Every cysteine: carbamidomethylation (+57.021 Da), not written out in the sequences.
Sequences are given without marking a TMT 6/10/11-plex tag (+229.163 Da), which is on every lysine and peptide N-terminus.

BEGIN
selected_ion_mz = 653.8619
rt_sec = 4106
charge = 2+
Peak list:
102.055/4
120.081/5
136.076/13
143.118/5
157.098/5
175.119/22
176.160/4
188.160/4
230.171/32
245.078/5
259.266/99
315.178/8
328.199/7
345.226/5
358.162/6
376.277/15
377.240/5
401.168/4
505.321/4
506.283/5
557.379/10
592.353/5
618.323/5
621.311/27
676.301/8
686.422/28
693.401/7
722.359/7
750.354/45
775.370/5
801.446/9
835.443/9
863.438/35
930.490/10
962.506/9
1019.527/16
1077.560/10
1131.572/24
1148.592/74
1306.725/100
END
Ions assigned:
- 175.119: y1 +R
- 345.226: y3 +GL
- 557.379: y5 +LV
- 686.422: y6 +E
- 801.446: y7 +D
- 930.490: y8 +E
- 377.240: b1 +F
- 506.283: b2 +E
- 621.311: b3 +D
- 750.354: b4 +E
- 863.438: b5 +L
- 962.506: b6 +V
- 1019.527: b7 +G
- 328.199: y3-NH3
- 722.359: a4
- 835.443: a5
- 1306.725: p
- 358.162: internal DEL
- 102.055: imm. E
- 120.081: imm. F
- 230.171: whole tag
Possible identities:
1. FEDELVGLR (confident)
Modified residues: only the fixed ones; Elemental formula: C56[13C]4H96N13[15N]O18; Calculated mass: 1305.7132 Da; Intensity explained: 57%; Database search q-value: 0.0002; Protein's organism: Bacillus subtilis; Measured neutral mass: 1305.709 Da; Stretches of unproven order: none

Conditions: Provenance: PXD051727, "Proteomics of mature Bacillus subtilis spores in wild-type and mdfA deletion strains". The sample was prepared from Bacillus subtilis PY79. Sample conditions: strain: PY79; material: mature spores; extract: high pH reversed-phase peptide fraction; fraction: 1. Protease: trypsin. These spectra were measured on Orbitrap Fusion.